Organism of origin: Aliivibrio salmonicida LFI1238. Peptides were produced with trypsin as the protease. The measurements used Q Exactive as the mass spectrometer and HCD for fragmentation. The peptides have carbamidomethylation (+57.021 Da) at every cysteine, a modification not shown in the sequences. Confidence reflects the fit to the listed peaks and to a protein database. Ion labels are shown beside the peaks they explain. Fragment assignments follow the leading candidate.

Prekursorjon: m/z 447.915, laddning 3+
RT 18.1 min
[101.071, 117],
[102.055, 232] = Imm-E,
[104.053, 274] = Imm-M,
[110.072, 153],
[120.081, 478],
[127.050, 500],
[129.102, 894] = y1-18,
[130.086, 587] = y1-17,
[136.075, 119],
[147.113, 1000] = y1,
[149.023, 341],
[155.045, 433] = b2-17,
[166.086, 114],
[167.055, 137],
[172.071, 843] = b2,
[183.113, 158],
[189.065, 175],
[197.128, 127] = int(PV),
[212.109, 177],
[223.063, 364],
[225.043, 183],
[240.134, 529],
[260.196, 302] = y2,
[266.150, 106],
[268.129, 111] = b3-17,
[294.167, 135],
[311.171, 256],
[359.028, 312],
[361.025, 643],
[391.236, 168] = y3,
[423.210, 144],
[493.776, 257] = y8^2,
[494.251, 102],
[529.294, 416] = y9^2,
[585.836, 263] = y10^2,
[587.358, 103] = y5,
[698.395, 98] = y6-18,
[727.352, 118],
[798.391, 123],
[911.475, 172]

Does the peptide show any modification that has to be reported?
No, there is none to report.

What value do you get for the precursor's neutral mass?
Result 1340.723 Da; calc: (m/z − 1.00728) × 3.

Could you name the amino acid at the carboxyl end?
Lysine [K].

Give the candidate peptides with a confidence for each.
GNLANREPVMLK (very high, 99%)

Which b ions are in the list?
b2.